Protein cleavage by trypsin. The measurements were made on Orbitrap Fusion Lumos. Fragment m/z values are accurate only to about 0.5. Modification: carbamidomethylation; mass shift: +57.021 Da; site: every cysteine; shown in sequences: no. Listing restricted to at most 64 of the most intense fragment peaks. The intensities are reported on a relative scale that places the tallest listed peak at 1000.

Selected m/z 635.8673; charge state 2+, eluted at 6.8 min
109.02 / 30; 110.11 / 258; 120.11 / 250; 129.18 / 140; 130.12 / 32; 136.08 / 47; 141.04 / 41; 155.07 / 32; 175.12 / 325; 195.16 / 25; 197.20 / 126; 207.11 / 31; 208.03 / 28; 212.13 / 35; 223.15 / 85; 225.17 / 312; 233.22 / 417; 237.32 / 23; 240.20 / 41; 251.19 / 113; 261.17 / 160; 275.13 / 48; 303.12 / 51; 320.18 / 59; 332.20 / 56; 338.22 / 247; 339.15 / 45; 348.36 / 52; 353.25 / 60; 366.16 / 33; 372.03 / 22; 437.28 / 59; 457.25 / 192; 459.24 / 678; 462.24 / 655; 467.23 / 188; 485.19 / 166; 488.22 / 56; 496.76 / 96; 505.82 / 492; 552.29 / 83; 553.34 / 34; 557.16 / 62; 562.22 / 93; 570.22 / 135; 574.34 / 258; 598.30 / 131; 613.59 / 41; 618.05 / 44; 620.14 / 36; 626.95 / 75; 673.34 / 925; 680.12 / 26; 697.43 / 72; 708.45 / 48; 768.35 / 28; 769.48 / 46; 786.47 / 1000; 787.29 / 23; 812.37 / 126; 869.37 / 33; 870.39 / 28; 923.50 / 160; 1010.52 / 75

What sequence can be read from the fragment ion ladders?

Neutral mass 1269.720 Da (precursor m/z 635.8673, 2+).

With water plus a proton (19.018) as the starting point, the y ladder from the C-terminus reads:
y1 175.12: +156.10 = R
y2 303.12: +128.00 = K/Q
y(n) 459.24: +156.12 = possibly R, or G + V (order not shown)
y(n) 574.34: +115.10 = D
y(n) 673.34: +99.00 = V
y(n) 786.47: +113.13 = L/I
y(n) 923.50: +137.03 = H
y(n) 1010.52: +87.02 = S
From: last y ion; to: whole peptide (MH+); difference: 260.21 = possibly E + M, or F + L/I, or L/I + M(+15.99), or P + Y (order not shown)

b ladder from the N-terminus, baseline proton = 1.007:
b2 261.17: +260.16 = possibly E + M, or F + L/I, or L/I + M(+15.99), or P + Y (order not shown)
b4 485.19: +224.02 = possibly H + S (order not shown)
b5 598.30: +113.11 = L/I
b6 697.43: +99.13 = V
b7 812.37: +114.94 = D
b8 869.37: +57.00 = G
Step from the last b ion to MH+ less water: 383.35 = a gap, left open

Between the cleavages of b 869.37 and y 303.12, by the precursor mass: 99.24 = V

Result: (260.16 Da)SHLVDGV(K/Q)R, incomplete where a mass is shown. I and L are not distinguished.

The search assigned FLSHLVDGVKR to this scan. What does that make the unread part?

FL weighs 260.152, for the gap of 260.16.
Peptide mass: 1269.719 Da (calculated).

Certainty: 0.99
Peak labels:
m/z 110.11: immonium H
m/z 175.12: y1
m/z 233.22: a2
m/z 261.17: b2
m/z 303.12: y2
m/z 320.18: a3
m/z 457.25: a4
m/z 459.24: y4
m/z 462.24: y8^2
m/z 467.23: b4-H2O
m/z 485.19: b4
m/z 496.76: y9-H2O^2
m/z 505.82: y9^2
m/z 562.22: y10^2
m/z 574.34: y5
m/z 598.30: b5
m/z 626.95: p-H2O^2
m/z 673.34: y6
m/z 697.43: b6
m/z 768.35: y7-H2O
m/z 769.48: y7-NH3
m/z 786.47: y7
m/z 787.29: y7 isotope
m/z 812.37: b7
m/z 869.37: b8
m/z 923.50: y8
m/z 1010.52: y9